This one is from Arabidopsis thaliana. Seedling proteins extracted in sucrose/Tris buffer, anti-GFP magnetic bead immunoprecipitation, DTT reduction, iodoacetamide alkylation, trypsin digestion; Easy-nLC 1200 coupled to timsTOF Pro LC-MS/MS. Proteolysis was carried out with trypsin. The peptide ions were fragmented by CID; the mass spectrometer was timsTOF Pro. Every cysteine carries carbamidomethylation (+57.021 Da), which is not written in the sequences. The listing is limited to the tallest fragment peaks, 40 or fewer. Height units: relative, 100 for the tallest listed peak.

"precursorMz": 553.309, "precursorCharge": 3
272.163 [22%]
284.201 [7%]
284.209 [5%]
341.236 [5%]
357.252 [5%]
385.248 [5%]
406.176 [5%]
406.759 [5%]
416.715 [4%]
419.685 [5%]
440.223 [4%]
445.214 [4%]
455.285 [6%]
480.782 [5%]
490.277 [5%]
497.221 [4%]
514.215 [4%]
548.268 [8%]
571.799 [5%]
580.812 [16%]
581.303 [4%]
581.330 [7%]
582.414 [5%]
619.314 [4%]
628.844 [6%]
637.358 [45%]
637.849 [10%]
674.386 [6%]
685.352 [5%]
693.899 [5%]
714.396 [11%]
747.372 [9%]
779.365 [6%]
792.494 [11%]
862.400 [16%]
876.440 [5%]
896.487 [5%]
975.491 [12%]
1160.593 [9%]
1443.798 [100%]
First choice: TIGIIGKIDQAAENSK
Certainty: 99%
Other candidates: none
Modifications: none
Formula: C71H124N20O25
Calculated monoisotopic mass: 1656.9046 Da
Intensity explained: 67%
Bond coverage: 9 of 15
Precursor neutral mass: 1656.905 Da
Residues the ladder does not order: T1-I2, G6-K7, A12-K16
Ions assigned: 548.268 y5, 619.314 y6, 747.372 y7, 862.400 y8, 975.491 y9, 1160.593 y11, 580.812 y11++, 637.358 y12++, 693.899 y13++, 1443.798 y14, 272.163 b3, 385.248 b4, 571.799 y11-H2O++, 628.844 y12-NH3++, 357.252 a4, 284.201 internal IGI